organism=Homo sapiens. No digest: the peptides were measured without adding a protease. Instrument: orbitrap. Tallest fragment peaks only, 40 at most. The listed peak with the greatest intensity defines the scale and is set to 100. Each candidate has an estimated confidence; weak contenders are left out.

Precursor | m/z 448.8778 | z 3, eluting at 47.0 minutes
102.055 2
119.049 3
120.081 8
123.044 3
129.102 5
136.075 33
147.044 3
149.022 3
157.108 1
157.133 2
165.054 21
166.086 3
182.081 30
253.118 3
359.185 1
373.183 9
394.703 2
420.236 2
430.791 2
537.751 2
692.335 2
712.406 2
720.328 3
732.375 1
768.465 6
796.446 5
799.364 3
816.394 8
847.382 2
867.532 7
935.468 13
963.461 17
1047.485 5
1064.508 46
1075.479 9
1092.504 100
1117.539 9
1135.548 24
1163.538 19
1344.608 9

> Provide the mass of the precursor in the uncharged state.
Result 1343.612 Da; calc: (m/z − 1.00728) × 3.

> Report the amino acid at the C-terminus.
Tyrosine [Y].

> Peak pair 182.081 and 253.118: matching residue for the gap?
The gap amounts to 71.037; the matching residue is alanine (A) at residue mass 71.037.

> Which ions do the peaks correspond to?
| m/z | ion |
|---|---|
| 1092.504 | b9 |
| 1064.508 | a9 |
| 136.075 | imm. Y |
| 182.081 | y1 |
| 1135.548 | a10 |
| 1163.538 | b10 |
| 963.461 | b8 |
| 935.468 | a8 |
| 1344.608 | precursor |
| 373.183 | b3 |
| 1075.479 | b9-NH3 |
| 120.081 | imm. F |
| 816.394 | b7 |
| 799.364 | b7-NH3 |
| 253.118 | y2 |
| 102.055 | imm. E |
| 537.751 | b9-H2O++ |

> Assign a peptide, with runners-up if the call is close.
1. RTDSREAFEAY | 99%

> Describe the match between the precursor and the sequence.
Calculated m/z: 448.8775; error: +0.7 ppm.